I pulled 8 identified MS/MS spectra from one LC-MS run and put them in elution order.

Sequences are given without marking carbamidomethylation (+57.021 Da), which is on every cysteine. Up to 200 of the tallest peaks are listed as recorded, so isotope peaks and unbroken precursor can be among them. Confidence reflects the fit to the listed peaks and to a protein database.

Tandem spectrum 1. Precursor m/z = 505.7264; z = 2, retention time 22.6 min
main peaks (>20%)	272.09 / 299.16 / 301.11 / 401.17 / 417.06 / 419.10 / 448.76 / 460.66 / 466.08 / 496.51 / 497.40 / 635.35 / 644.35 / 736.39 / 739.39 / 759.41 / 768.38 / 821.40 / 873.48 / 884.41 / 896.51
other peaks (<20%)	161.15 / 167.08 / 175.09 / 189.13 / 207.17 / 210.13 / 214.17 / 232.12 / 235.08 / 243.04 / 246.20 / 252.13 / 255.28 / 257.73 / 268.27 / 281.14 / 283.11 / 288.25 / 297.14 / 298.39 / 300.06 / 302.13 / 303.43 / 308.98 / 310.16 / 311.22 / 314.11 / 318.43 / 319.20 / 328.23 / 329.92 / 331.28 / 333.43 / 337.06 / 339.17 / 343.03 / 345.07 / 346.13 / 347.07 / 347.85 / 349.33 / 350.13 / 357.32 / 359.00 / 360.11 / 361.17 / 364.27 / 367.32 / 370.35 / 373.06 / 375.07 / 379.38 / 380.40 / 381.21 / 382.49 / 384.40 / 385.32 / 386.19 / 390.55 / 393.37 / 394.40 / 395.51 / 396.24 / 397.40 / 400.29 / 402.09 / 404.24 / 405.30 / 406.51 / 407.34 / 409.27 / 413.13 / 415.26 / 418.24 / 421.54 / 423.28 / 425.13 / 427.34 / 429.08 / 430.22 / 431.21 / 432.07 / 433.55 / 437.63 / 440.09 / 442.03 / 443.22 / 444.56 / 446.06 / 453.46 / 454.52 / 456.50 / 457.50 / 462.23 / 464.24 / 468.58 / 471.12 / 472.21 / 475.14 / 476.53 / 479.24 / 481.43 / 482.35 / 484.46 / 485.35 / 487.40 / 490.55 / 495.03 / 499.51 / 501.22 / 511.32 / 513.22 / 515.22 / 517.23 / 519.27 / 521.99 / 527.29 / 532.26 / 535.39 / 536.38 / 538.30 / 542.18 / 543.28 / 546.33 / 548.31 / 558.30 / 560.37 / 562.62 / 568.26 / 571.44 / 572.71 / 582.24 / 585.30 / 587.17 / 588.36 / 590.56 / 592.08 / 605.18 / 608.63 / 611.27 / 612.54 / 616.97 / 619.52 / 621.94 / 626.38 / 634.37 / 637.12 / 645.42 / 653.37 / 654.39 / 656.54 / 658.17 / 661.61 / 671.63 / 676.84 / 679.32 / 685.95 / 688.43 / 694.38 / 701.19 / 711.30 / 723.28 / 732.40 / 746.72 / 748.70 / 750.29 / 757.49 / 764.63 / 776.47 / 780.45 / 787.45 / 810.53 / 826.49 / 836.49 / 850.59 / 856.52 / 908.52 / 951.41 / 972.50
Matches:
#1 HNDGWEPR: 99%
Formula: C43H59N15O14 | Monoisotopic mass: 1009.4366 Da | Intensity explained: 18% | Cleavages seen: 7 of 7 | Measured neutral mass: 1009.438 Da
Ions assigned: 175.09 is y1, 272.09 is y2, 401.17 is y3, 587.17 is y4, 644.35 is y5, 759.41 is y6, 380.40 is y6^2, 873.48 is y7, 252.13 is b2, 367.32 is b3, 739.39 is b6, 235.08 is b2-NH3, 339.17 is a3, 402.09 is y3 M+1, 588.36 is y4 M+1, 645.42 is y5 M+1

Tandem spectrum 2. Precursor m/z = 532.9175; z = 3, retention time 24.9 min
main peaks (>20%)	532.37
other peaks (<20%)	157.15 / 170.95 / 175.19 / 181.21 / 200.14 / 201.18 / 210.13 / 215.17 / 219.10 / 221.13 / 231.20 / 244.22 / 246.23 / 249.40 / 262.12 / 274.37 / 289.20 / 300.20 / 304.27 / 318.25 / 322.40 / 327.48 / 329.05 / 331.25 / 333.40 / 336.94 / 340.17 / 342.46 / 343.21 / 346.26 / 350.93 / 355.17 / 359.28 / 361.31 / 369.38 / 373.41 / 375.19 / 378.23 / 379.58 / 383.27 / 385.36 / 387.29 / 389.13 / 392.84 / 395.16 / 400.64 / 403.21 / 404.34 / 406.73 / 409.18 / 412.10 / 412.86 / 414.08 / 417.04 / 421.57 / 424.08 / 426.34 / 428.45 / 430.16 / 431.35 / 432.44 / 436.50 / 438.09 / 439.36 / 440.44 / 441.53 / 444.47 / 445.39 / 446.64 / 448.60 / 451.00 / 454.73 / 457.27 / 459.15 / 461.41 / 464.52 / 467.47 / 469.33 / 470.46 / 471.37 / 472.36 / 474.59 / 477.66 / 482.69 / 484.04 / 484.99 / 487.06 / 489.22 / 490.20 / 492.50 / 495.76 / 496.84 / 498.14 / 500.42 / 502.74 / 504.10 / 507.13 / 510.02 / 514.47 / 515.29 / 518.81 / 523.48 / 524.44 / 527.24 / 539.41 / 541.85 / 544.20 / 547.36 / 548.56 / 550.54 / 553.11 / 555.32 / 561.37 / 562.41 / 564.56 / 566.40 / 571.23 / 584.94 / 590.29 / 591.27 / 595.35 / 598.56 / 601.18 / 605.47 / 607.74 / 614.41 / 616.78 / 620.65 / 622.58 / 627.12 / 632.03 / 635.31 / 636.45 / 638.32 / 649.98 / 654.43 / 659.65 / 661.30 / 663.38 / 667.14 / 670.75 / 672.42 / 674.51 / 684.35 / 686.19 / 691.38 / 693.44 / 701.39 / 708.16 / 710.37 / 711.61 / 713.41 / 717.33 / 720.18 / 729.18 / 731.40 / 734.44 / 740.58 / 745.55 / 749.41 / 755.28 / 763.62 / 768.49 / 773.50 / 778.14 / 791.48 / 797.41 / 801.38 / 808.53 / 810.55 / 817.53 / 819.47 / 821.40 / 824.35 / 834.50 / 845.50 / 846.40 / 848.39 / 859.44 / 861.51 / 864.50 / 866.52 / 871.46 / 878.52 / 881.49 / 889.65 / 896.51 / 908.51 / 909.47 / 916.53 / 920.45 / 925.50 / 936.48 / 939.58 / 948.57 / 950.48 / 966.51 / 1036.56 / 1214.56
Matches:
#1 ASDRLETYYDHAR: 99%
Formula: C68H101N21O24 | Monoisotopic mass: 1595.7328 Da | Intensity explained: 13% | Cleavages seen: 9 of 12 | Measured neutral mass: 1595.731 Da
Ions assigned: 175.19 is y1, 246.23 is y2, 383.27 is y3, 498.14 is y4, 661.30 is y5, 824.35 is y6, 412.86 is y6^2, 925.50 is y7, 763.62 is y12^2, 430.16 is b4, 672.42 is b6, 773.50 is b7, 387.29 is b7^2, 936.48 is b8, 1214.56 is b10, 527.24 is precursor-H2O^3

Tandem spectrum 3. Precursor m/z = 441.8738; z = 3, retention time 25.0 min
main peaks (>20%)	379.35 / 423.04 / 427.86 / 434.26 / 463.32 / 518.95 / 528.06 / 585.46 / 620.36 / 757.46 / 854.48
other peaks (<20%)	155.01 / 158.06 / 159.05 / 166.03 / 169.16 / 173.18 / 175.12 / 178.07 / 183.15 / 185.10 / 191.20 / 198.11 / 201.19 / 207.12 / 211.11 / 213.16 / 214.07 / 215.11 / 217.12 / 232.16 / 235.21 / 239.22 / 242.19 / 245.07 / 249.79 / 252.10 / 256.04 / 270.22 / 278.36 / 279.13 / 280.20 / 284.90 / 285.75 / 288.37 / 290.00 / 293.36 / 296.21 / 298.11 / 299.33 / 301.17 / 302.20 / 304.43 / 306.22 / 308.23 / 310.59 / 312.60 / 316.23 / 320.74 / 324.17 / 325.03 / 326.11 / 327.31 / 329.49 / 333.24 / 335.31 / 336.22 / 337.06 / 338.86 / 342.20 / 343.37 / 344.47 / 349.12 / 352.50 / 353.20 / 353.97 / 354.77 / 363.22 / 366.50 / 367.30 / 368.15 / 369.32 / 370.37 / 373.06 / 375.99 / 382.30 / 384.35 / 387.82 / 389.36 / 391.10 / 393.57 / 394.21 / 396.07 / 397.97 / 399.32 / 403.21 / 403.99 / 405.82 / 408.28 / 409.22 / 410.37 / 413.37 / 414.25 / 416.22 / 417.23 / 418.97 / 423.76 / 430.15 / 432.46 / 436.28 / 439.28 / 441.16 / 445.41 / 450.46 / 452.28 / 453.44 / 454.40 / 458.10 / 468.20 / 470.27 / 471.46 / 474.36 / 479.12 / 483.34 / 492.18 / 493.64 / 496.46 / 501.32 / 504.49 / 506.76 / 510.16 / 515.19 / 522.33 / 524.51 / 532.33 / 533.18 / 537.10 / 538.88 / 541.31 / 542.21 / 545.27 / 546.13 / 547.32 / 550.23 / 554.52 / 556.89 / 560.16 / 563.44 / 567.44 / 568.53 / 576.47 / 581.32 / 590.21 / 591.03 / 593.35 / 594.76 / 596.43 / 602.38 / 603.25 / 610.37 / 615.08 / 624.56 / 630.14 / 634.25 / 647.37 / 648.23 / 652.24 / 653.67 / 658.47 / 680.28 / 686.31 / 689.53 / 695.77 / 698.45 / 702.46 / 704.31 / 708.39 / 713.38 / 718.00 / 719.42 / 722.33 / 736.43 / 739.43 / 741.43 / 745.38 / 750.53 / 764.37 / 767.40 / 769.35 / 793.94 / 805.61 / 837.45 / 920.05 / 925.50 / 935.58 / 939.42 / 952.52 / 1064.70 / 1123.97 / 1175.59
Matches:
#1 GPDEAPHWTTGR: 99%
Formula: C57H82N18O19 | Monoisotopic mass: 1322.6004 Da | Intensity explained: 69% | Cleavages seen: 10 of 11 | Measured neutral mass: 1322.600 Da
Ions assigned: 175.12 is y1, 333.24 is y3, 434.26 is y4, 620.36 is y5, 757.46 is y6, 379.35 is y6^2, 854.48 is y7, 427.86 is y7^2, 925.50 is y8, 463.32 is y8^2, 528.06 is y9^2, 585.46 is y10^2, 423.04 is y11^3, 270.22 is b3, 399.32 is b4, 567.44 is b6, 704.31 is b7, 316.23 is y3-NH3, 417.23 is y4-NH3, 602.38 is y5-H2O, 739.43 is y6-H2O, 837.45 is y7-NH3, 418.97 is y7-H2O^2, 518.95 is y9-H2O^2, 576.47 is y10-H2O^2, 452.28 is b5-H2O, 159.05 is W immonium, 568.53 is b6 M+1, 603.25 is y5-H2O M+1

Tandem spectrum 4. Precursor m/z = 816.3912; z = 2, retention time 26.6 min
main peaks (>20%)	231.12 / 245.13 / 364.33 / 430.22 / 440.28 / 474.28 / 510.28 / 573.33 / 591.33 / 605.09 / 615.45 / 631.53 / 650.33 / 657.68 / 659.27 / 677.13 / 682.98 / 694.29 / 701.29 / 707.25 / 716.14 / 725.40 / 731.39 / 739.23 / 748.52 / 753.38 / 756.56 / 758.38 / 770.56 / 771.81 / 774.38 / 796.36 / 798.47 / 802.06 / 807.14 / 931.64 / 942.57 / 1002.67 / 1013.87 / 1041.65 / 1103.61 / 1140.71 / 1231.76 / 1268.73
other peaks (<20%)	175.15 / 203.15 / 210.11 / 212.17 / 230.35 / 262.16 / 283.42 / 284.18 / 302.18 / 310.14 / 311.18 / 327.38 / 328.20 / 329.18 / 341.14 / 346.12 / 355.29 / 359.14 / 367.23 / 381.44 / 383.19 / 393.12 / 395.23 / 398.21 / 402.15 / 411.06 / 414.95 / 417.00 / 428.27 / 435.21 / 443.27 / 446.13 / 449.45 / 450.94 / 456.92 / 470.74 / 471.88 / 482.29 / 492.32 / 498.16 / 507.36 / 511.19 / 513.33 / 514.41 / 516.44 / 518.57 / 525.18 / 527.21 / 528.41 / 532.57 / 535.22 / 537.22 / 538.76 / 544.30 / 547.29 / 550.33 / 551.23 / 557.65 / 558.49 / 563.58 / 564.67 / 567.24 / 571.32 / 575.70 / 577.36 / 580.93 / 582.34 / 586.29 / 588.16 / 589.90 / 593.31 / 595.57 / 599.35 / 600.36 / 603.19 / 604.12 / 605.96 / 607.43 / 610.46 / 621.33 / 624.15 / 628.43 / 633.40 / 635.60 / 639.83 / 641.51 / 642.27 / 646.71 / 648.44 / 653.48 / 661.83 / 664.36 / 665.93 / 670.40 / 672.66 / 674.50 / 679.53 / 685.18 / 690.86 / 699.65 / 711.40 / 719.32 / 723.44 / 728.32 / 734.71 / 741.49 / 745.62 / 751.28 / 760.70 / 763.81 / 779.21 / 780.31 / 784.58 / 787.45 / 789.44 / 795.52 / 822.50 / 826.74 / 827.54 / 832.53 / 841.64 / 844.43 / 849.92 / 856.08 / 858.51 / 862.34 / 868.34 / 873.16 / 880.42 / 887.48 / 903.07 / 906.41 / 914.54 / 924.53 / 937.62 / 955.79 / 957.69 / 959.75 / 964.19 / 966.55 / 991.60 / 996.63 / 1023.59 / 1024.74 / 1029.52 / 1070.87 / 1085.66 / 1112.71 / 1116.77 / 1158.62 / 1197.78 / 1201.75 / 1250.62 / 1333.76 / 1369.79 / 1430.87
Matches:
#1 TKTDNVDPAVVGATED: 90%
Formula: C67H110N18O29 | Monoisotopic mass: 1630.7686 Da | Intensity explained: 18% | Cleavages seen: 9 of 15 | Measured neutral mass: 1630.768 Da
Ions assigned: 364.33 is y3, 435.21 is y4, 492.32 is y5, 591.33 is y6, 858.51 is y9, 230.35 is b2, 659.27 is b6, 774.38 is b7, 942.57 is b9, 1041.65 is b10, 1140.71 is b11, 1197.78 is b12, 1268.73 is b13, 1369.79 is b14, 212.17 is b2-H2O, 428.27 is b4-H2O, 756.56 is b7-H2O, 924.53 is b9-H2O, 1023.59 is b10-H2O

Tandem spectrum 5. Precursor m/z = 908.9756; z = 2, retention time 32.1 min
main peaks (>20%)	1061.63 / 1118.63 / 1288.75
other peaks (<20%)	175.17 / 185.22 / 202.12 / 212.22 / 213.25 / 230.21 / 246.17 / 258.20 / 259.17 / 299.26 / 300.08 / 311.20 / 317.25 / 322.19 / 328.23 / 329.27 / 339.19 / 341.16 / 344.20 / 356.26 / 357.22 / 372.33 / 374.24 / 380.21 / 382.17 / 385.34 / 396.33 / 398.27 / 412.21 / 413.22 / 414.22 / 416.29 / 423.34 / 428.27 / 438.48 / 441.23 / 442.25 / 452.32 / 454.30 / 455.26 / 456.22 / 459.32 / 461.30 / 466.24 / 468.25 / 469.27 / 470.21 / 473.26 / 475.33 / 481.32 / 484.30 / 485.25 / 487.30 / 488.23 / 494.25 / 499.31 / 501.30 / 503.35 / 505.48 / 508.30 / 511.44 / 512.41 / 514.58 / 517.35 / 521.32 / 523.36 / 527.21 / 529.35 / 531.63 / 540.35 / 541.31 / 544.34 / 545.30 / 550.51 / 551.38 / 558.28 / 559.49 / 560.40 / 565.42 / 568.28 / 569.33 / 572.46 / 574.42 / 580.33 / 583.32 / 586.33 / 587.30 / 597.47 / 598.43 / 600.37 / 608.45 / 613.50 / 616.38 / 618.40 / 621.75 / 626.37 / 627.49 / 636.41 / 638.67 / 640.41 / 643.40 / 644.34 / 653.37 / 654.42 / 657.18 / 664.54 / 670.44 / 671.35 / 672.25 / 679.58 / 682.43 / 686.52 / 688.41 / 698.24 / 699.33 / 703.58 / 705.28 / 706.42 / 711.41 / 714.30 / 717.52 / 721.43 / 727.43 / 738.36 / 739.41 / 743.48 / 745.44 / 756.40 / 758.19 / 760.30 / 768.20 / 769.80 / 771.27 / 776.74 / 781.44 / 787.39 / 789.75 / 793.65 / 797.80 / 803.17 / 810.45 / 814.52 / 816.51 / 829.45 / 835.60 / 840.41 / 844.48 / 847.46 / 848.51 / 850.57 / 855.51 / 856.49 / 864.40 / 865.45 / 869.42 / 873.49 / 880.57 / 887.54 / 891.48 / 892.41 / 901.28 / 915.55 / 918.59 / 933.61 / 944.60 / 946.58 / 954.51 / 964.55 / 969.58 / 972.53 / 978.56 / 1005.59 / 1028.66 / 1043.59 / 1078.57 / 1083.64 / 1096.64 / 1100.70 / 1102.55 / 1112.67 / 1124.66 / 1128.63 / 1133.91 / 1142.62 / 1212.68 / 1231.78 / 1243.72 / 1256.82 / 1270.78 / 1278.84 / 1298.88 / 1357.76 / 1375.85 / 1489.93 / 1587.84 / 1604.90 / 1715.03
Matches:
#1 IVDNSGIGPGGEFVTQVK: 99%
Formula: C80H129N21O27 | Monoisotopic mass: 1815.9367 Da | Intensity explained: 49% | Cleavages seen: 14 of 17 | Measured neutral mass: 1815.937 Da
Ions assigned: 246.17 is y2, 374.24 is y3, 475.33 is y4, 574.42 is y5, 721.43 is y6, 850.57 is y7, 964.55 is y9, 1061.63 is y10, 1118.63 is y11, 1231.78 is y12, 616.38 is y12^2, 1288.75 is y13, 1375.85 is y14, 688.41 is y14^2, 745.44 is y15^2, 1604.90 is y16, 213.25 is b2, 328.23 is b3, 442.25 is b4, 529.35 is b5, 586.33 is b6, 756.40 is b8, 1243.72 is b13, 356.26 is y3-H2O, 357.22 is y3-NH3, 1043.59 is y10-H2O, 1100.70 is y11-H2O, 1587.84 is y16-NH3, 512.41 is b5-NH3, 568.28 is b6-H2O, 569.33 is b6-NH3, 682.43 is b7-NH3, 738.36 is b8-H2O, 1078.57 is b12-H2O, 185.22 is a2, 414.22 is a4, 558.28 is a6, 671.35 is a7, 587.30 is b6 M+1

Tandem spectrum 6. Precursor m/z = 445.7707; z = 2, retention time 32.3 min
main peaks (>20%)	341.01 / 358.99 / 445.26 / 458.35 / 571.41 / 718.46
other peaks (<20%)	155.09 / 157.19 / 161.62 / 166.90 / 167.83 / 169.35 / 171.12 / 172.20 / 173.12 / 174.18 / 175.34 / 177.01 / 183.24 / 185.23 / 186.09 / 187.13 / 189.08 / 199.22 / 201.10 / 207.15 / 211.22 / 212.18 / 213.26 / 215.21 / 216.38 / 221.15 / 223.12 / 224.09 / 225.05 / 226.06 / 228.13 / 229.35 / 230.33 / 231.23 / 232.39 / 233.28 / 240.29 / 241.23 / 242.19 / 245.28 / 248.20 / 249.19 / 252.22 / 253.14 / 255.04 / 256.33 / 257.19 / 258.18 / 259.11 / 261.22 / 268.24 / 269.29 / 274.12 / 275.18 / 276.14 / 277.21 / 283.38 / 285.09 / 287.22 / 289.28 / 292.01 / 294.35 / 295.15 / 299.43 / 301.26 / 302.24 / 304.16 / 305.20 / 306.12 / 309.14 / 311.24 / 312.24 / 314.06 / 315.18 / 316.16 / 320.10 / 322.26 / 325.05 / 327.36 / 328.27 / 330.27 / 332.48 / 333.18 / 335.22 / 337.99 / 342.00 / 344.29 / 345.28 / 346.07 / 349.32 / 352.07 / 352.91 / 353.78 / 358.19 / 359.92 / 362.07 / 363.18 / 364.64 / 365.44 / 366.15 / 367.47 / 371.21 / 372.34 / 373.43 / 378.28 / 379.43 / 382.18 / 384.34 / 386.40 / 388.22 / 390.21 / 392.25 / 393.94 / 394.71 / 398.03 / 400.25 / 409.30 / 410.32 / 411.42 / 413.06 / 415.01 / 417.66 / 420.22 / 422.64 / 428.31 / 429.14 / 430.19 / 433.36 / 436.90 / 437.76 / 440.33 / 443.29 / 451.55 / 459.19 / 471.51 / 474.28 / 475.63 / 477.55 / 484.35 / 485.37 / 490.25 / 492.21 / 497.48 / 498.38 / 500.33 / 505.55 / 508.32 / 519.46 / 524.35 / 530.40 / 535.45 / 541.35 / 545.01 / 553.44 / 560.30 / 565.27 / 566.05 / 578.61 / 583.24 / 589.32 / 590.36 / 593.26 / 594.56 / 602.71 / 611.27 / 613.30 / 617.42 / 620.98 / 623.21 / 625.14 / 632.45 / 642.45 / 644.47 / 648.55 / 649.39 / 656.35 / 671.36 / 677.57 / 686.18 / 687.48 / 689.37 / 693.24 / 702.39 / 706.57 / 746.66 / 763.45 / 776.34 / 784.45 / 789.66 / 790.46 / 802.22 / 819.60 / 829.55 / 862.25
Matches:
#1 ATFLPITK: 95%
Formula: C43H71N9O11 | Monoisotopic mass: 889.5273 Da | Intensity explained: 35% | Cleavages seen: 5 of 7 | Measured neutral mass: 889.527 Da
Ions assigned: 248.20 is y2, 458.35 is y4, 571.41 is y5, 718.46 is y6, 819.60 is y7, 173.12 is b2, 320.10 is b3, 440.33 is y4-H2O, 553.44 is y5-H2O, 155.09 is b2-H2O, 302.24 is b3-H2O, 459.19 is y4 M+1

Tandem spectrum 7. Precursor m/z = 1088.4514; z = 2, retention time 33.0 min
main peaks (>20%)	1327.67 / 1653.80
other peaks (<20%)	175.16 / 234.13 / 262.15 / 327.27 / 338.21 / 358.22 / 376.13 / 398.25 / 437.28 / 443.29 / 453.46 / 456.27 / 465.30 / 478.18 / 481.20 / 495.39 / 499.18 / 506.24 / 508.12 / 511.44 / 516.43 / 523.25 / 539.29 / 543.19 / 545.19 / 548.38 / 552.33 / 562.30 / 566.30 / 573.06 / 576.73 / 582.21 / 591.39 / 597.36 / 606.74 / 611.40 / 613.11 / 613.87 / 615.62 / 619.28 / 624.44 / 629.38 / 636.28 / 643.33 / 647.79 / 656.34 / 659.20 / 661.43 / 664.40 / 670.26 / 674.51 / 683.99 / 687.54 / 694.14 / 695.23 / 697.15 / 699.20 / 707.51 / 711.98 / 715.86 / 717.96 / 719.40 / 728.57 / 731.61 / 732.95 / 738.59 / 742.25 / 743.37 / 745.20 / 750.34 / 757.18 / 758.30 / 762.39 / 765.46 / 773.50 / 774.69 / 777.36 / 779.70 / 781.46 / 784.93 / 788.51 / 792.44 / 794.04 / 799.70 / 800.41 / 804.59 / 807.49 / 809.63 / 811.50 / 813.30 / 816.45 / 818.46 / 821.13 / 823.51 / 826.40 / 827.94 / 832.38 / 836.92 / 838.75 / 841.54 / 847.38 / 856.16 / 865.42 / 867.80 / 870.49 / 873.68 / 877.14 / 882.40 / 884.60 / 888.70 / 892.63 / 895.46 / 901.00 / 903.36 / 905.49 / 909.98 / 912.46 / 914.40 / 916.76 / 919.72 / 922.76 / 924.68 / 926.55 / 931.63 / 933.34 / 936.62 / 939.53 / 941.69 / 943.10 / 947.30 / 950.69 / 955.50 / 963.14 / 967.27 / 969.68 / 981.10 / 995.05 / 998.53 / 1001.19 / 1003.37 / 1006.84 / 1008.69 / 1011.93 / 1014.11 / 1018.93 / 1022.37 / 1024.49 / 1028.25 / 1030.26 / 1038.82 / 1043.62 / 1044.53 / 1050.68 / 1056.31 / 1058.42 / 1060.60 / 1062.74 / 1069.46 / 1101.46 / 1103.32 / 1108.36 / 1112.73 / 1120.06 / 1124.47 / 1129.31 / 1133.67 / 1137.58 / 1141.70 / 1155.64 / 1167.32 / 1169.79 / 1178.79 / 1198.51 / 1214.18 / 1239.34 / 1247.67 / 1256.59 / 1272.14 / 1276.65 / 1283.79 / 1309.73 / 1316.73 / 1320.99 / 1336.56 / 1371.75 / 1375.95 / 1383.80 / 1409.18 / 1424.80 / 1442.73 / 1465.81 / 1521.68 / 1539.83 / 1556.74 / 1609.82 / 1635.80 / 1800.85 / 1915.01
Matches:
#1 TCNFPNDATAEEMEEVYR: 99%
Formula: C90H134N24O35S2 | Monoisotopic mass: 2174.8885 Da | Intensity explained: 34% | Cleavages seen: 13 of 17 | Measured neutral mass: 2174.888 Da
Ions assigned: 338.21 is y2, 437.28 is y3, 566.30 is y4, 826.40 is y6, 955.50 is y7, 1155.64 is y9, 1256.59 is y10, 1327.67 is y11, 1442.73 is y12, 1556.74 is y13, 1653.80 is y14, 1800.85 is y15, 262.15 is b2, 376.13 is b3, 523.25 is b4, 548.38 is y4-H2O, 1137.58 is y9-H2O, 1635.80 is y14-H2O, 903.36 is b8-NH3, 1003.37 is b9-H2O, 234.13 is a2

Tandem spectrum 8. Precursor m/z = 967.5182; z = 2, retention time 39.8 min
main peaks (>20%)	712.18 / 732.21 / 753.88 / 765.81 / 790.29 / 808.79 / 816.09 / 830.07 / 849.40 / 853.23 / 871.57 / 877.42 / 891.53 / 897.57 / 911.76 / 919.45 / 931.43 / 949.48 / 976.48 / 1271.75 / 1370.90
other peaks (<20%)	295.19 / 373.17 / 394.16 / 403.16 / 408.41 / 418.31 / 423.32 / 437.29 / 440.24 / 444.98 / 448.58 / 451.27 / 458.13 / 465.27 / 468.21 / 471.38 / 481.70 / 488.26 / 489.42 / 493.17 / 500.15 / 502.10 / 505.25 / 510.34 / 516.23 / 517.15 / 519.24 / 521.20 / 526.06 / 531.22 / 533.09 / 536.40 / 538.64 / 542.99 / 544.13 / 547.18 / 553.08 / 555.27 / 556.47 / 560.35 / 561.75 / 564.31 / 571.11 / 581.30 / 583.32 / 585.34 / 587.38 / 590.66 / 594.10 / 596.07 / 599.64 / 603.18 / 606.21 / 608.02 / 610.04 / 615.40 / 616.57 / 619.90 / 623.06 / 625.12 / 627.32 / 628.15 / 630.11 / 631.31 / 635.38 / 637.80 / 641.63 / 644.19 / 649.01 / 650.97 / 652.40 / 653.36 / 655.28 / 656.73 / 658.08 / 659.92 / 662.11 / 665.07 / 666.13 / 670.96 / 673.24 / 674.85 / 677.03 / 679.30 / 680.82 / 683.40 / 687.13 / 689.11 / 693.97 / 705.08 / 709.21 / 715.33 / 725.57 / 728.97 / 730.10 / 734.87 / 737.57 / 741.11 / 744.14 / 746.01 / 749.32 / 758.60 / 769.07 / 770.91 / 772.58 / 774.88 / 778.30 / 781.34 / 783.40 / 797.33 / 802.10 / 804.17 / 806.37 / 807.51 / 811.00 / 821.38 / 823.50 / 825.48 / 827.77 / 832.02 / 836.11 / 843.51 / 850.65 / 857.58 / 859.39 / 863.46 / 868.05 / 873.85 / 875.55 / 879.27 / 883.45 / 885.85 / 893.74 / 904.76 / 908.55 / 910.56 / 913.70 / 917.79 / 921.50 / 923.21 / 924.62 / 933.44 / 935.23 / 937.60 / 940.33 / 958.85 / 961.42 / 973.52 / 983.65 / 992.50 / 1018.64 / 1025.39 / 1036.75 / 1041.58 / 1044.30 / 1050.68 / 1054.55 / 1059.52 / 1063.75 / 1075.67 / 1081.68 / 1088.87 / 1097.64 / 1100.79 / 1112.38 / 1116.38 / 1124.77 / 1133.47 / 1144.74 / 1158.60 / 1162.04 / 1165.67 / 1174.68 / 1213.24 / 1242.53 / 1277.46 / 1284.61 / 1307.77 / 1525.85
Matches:
#1 FFIGVVPVVGETEAAAEAK: 99%
Formula: C90H140N20O27 | Monoisotopic mass: 1933.0197 Da | Intensity explained: 14% | Cleavages seen: 12 of 18 | Measured neutral mass: 1933.022 Da
Ions assigned: 418.31 is y4, 560.35 is y6, 790.29 is y8, 919.45 is y9, 976.48 is y10, 1075.67 is y11, 1174.68 is y12, 1271.75 is y13, 1370.90 is y14, 295.19 is b2, 408.41 is b3, 465.27 is b4, 564.31 is b5, 859.39 is b8, 1144.74 is b11, 437.29 is a4, 536.40 is a5, 635.38 is a6

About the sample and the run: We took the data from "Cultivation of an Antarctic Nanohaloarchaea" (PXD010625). Conditions of this sample: run type: fraction series; organism: Candidatus Nanohaloarchaeum antarcticus with Halorubrum lacusprofundi (enrichment co-culture); material: cells (whole cell protein extract); extract: SDS-PAGE gel slice, in-gel trypsin digest; fraction: gel slice 175-315 kDa. The sample was digested using trypsin. MS/MS acquired on Orbitrap Fusion Lumos. Fragment m/z values are accurate only to about 0.5.